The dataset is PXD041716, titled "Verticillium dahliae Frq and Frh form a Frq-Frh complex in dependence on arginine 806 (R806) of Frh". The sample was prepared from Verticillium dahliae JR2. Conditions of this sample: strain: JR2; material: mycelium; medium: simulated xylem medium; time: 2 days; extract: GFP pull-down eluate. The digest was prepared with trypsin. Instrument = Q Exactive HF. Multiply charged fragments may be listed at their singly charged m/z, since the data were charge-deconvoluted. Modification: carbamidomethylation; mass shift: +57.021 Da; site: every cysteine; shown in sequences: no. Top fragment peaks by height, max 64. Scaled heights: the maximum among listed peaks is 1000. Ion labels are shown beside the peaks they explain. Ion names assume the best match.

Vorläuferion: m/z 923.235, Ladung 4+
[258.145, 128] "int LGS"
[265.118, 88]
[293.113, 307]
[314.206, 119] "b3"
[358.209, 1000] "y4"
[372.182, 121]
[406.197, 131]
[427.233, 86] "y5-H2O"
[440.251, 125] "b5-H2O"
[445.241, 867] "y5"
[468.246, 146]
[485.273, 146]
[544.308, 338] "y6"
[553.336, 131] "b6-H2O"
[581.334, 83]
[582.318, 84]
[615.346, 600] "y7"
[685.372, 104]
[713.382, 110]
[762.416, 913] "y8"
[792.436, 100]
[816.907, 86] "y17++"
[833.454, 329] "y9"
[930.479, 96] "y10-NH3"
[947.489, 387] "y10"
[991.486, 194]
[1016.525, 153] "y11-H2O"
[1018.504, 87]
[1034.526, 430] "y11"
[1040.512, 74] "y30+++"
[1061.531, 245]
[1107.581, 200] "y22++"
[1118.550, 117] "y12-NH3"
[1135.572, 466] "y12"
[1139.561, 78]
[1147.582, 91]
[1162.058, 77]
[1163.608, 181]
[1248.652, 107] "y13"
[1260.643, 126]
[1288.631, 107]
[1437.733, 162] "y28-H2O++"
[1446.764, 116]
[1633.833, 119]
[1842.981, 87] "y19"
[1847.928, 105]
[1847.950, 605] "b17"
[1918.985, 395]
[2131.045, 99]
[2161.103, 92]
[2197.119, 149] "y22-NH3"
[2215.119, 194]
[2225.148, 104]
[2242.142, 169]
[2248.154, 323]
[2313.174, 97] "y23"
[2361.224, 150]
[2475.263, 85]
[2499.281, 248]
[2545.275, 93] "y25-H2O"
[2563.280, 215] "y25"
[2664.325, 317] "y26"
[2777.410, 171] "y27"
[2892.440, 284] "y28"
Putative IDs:
1. TVLGSLNIDLTSYVPHHPLPGETLTSNAFAVSPGGK, 99%
Mods: none
Chemical formula: C166H261N43O52
Monoisotopic mass: 3688.9101 Da
Matched intensity: 65%
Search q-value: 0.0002
Peptide ends: one end was not made by the enzyme